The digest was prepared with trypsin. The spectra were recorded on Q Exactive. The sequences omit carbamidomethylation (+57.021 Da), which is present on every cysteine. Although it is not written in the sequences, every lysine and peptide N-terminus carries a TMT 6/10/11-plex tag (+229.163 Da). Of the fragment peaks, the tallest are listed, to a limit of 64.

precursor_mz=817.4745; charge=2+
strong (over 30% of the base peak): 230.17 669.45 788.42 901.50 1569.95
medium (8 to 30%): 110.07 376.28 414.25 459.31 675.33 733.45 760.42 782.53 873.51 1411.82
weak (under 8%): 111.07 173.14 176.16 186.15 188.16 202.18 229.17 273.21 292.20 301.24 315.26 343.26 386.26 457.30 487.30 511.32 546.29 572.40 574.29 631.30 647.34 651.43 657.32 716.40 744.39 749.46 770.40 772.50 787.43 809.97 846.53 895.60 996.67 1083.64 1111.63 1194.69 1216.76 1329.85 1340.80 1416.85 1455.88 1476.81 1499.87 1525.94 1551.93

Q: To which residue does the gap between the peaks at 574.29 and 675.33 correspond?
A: Delta = 101.04; match: threonine (T) (residue mass 101.05).

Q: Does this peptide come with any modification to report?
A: Yes, this peptide has oxidation on M9.

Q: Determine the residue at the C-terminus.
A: K = lysine.

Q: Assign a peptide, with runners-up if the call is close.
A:
1) PSCTIIPLM[Oxidation]K	99%

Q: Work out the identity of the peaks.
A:
376.28  y1
733.45  y4
846.53  y5
414.25  b2
574.29  b3
675.33  b4
788.42  b5
901.50  b6
1111.63  b8
459.31  y2-64
572.40  y3-64
669.45  y4-64
782.53  y5-64
996.67  y7-64
657.32  b4-18
386.26  a2
546.29  a3
647.34  a4
760.42  a5
873.51  a6
1083.64  a8
230.17  whole tag

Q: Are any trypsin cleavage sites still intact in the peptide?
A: Missed sites: 0.